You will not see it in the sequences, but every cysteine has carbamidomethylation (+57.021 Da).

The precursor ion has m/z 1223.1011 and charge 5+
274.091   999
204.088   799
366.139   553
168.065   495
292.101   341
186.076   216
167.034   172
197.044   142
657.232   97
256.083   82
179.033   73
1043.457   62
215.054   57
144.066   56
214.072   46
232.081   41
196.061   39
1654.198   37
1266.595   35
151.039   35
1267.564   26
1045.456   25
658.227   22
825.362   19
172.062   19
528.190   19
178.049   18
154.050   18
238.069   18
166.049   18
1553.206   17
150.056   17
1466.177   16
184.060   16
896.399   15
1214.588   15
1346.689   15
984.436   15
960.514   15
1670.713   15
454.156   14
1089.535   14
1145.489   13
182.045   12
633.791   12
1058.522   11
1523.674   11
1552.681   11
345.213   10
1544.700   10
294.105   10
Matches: unknown
Observed mass: 6110.469 Da

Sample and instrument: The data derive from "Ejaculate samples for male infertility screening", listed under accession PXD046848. The specimen is from Homo sapiens. Sample conditions: material: whole ejaculate; clinical group: healthy normozoospermic fertile. Enzyme: trypsin. These spectra were measured on Q Exactive HF.